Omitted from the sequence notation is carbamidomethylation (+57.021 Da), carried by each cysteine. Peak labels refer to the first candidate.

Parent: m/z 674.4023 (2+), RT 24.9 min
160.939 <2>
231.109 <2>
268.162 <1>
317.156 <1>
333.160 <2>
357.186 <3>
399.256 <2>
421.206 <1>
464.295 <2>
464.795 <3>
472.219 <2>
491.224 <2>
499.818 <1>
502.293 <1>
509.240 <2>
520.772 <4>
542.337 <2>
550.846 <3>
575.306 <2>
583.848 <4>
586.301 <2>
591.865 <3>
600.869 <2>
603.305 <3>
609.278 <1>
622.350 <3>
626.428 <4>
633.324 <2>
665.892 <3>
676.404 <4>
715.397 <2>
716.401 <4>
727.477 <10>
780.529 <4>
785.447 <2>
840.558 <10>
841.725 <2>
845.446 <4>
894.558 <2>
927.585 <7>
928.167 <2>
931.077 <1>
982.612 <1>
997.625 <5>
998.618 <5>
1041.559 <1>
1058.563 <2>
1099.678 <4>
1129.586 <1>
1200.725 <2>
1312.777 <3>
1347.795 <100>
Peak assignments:
626.428 y(5)+
727.477 y(6)+ +T
840.558 y(7)+ +I
927.585 y(8)+ +S
464.295 y(8)++
998.618 y(9)+ +A
499.818 y(9)++
1099.678 y(10)+ +T
1200.725 y(11)+ +T
600.869 y(11)++
421.206 b(4)+
591.865 y(11)-H2O++
231.109 b(2)-H2O+
603.305 b(6)-H2O+
665.892 p-NH3++
1347.795 p+
Peptide call: FTTASITKPLLR (almost certain)
PTMs: none | Error: -1.6 ppm | Share of listed intensity explained: 65% | Backbone bonds with an ion: 7 of 11 | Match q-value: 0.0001 | Source protein: Pyrimidine-specific carbamoyl phosphate synthase-aspartate carbamoyl transferase (PDIGIT_LOCUS124, A0A9W4XFX6) | Position in protein: 904-915 | Order not shown by the fragments: K8-R12

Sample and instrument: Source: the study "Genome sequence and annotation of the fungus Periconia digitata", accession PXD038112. This one is from Periconia digitata. Sample conditions: strain: Y3 (CNCM I-4278); material: mycelium. Digestion protease: trypsin. Mass spectrometer: timsTOF Pro.